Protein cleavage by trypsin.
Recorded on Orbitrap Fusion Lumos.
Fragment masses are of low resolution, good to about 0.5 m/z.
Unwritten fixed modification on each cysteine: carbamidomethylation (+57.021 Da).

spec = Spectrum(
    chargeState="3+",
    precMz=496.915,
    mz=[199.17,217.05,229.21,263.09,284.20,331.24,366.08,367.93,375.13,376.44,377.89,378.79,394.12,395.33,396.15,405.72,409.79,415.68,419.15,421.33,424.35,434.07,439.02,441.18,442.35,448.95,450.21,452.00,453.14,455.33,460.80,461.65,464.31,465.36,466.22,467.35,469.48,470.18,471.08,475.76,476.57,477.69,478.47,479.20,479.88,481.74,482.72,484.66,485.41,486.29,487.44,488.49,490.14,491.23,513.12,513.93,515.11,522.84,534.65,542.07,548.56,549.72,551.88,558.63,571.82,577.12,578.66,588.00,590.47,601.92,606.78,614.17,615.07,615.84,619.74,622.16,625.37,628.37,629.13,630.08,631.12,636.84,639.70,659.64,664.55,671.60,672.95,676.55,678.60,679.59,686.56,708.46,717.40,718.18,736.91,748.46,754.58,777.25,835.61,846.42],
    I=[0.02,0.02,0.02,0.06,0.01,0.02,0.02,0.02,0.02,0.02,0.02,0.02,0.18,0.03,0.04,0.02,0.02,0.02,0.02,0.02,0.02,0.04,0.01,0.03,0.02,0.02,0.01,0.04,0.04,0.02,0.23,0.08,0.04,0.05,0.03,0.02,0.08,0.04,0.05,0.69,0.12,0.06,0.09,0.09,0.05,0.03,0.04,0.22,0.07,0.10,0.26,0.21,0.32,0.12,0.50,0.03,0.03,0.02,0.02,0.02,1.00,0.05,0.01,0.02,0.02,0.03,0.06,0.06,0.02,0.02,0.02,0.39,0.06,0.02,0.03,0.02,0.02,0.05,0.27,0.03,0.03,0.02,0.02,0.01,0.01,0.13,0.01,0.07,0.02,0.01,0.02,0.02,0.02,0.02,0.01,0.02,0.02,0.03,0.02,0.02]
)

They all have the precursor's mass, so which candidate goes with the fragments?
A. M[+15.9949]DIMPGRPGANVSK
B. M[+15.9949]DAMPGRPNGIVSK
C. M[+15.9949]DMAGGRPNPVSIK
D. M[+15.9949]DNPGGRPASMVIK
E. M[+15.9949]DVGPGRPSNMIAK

M[+15.9949]DMAGGRPNPVSIK (C).

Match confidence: highly likely, 95%
Explained peaks:
mz,ion
263.09,b2+
394.12,b3+
484.66,y9++
513.12,y10++
548.56,y11++
614.17,y12++
671.60,y13++